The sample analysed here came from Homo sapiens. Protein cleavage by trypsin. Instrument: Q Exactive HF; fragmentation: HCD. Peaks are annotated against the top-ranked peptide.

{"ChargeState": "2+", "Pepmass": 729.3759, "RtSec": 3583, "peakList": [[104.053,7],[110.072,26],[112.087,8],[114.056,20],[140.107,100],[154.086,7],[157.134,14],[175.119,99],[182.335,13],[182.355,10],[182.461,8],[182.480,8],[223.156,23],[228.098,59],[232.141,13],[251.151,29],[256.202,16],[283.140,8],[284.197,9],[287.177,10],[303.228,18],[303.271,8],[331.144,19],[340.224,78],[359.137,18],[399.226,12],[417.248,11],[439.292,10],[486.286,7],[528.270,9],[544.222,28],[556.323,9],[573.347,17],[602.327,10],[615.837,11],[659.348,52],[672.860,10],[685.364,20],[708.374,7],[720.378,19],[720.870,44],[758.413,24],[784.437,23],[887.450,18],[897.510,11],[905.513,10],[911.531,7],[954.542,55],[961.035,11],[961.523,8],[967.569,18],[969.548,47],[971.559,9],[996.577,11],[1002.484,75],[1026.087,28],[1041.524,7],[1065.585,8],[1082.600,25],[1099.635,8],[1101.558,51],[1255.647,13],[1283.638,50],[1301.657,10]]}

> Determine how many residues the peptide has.
Number of residues: 12.

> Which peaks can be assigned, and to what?
y1 +R 175.119, y3 +LE 417.248, y4 +R 573.347, y8 971.559, y8++ 486.286, y9 +Q 1099.635, y10++ +M 615.837, y11++ +N 672.860, b1 +[+42.0106]-A 114.056, b2 +N 228.098, b3 +M 359.137, b5 +QG 544.222, b9 1041.524, b11 +LE 1283.638, y4-NH3 556.323, y5-NH3 685.364, y6-NH3 784.437, y7-NH3 897.510, y8-NH3 954.542, y9-NH3 1082.600, a3 331.144, a11 1255.647, p-H2O++ 720.378, p-NH3++ 720.870, int(GLVE) 399.226, Imm-M 104.053, Imm-R-NH3 112.087

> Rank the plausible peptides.
[+42.0106]-ANMQGLVERLER
Est. probability: 90%

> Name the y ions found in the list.
y1, y3, y4, y8, y9, y10 and y11.

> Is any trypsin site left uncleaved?
Missed cleavage count: 1; located after R9.